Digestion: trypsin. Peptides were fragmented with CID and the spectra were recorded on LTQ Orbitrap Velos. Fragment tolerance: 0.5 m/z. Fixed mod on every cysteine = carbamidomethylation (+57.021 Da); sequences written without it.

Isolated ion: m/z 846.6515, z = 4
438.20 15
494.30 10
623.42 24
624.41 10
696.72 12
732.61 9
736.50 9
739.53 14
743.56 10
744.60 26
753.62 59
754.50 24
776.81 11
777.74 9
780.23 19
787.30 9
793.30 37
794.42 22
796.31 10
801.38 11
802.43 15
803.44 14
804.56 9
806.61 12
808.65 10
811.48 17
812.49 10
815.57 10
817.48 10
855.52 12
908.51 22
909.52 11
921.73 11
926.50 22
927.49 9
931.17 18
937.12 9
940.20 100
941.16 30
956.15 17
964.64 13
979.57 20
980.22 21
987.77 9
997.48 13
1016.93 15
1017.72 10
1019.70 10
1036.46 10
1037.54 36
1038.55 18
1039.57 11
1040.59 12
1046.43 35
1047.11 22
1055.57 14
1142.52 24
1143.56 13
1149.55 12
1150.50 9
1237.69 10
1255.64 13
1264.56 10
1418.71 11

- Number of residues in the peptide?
  It contains 30 residues.

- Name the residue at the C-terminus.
  It is arginine (R).

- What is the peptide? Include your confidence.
  SCSIAGHCYIDKIPEDKTATVEDGIEVGYR
Estimated confidence: high

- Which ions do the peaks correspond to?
  y17(2+) 940.20
b13(2+) 753.62
y7 793.30
y9 1037.54
y28(3+) 1046.43
y5 623.42
y7 iso1 794.42
y8 908.51
b10 1149.55
y8 iso1 909.52
y11 1237.69
b11 1264.56
y4 494.30
y5 iso1 624.41
b9 1036.46
y6 736.50
y24(3+) 937.12
b10 iso1 1150.50